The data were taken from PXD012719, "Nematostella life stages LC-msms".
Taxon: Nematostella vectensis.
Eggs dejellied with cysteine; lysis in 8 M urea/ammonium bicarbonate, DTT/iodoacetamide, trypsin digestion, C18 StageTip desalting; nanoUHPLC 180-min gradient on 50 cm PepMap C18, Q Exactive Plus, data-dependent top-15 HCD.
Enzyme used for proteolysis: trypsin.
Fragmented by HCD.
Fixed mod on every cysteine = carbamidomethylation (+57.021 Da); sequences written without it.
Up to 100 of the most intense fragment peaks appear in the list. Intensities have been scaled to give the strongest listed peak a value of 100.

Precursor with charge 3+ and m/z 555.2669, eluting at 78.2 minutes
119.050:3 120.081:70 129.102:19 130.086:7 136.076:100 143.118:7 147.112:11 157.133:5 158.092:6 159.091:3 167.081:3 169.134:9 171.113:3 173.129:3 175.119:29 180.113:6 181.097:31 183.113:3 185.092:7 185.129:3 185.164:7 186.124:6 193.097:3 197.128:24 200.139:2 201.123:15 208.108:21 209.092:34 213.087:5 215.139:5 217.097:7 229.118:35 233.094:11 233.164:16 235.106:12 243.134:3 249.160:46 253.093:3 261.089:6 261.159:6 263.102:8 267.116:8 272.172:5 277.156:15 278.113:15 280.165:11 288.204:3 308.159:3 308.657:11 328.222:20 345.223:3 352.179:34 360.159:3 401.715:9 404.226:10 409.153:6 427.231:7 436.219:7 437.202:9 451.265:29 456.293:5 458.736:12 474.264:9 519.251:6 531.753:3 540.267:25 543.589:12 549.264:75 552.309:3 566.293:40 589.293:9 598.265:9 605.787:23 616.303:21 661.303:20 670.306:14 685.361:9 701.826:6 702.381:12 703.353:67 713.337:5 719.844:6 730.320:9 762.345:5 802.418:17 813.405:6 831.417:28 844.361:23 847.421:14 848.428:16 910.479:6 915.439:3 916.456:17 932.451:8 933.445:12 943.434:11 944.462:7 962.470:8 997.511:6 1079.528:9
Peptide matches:
1) QPVEMYNVHDYLR - confident
Modifications: none | Formula: C74H110N20O22S | Intensity explained: 56% | Cleavages seen: 11 of 12 | Measured neutral mass: 1662.779 Da
Marked peaks: immonium Y 136.076 | y1-NH3 158.092 | int. PV-CO 169.134 | y1 175.119 | int. PV 197.128 | int. VE-CO 201.123 | b2-H2O 208.108 | b2-NH3 209.092 | int. VE 229.118 | int. EM-CO 233.094 | int. HD 253.093 | int. EM 261.089 | int. YN 278.113 | y2 288.204 | b3-NH3 308.159 | y5²⁺ 352.179 | int. VEM 360.159 | y6²⁺ 401.715 | int. MYN 409.153 | b4-H2O 436.219 | b4-NH3 437.202 | y3 451.265 | y7²⁺ 458.736 | y8-NH3²⁺ 531.753 | y8²⁺ 540.267 | prec-H2O³⁺ 549.264 | y4 566.293 | b10-H2O²⁺ 598.265 | y9²⁺ 605.787 | y10-H2O²⁺ 661.303 | y10²⁺ 670.306 | y5 703.353 | y11²⁺ 719.844 | b6-H2O 730.320 | y6 802.418 | b7-H2O 844.361 | y7 916.456 | b8-H2O 943.434 | y8 1079.528
Probably mixed in: YLELDEVAR, 2+, precursor 554.29. Ions: b2 277.156 | y3 345.223 | y4 474.264 | y5 589.293 | y6 702.381 | y7 831.417